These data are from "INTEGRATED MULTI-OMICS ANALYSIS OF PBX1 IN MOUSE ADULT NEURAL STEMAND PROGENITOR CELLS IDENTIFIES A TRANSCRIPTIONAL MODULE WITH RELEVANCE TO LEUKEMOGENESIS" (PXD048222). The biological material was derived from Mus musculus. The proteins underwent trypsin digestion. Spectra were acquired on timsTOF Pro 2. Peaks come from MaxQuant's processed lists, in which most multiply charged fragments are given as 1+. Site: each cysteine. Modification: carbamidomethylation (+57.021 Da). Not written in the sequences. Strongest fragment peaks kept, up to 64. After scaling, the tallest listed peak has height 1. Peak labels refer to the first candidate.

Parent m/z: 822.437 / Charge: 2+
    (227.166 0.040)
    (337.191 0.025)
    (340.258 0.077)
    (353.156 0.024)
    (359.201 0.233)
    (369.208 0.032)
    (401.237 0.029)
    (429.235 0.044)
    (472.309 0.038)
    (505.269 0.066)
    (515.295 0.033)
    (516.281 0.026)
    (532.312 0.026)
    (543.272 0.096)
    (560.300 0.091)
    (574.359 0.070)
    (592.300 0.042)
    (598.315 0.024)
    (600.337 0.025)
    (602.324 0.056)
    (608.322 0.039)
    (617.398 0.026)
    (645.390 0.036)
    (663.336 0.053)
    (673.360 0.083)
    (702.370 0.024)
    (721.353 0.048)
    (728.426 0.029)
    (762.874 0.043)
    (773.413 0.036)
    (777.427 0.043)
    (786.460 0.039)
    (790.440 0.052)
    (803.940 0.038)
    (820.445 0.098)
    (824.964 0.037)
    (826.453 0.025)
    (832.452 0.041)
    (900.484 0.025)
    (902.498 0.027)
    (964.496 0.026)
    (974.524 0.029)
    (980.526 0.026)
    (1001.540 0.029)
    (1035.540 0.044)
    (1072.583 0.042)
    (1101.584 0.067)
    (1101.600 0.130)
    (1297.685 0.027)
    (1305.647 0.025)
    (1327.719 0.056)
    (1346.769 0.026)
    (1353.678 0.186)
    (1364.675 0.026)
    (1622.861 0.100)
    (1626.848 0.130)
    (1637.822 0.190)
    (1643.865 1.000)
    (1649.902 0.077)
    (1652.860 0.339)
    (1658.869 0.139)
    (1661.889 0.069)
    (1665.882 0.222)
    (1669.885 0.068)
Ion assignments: 560.30 y6; 786.46 y8 +LL; 1101.60 y11 +PM[+15.9949]A; 608.32 y12^2 +N; 429.24 b4; 543.27 b5 +N; 401.24 a4; 790.44 prec-64^2; 1643.87 prec
Leading candidate: LSVENPM[+15.9949]ALLGGDALK (0.90)
Mods: oxidation on M7
Elemental formula: C71H122N18O24S
Monoisotopic mass: 1642.8600 Da
Cleavages seen: 4 of 15
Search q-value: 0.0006
Protein match: Sal-like protein 3 (Sall3, Q62255)
Observed mass: 1642.859 Da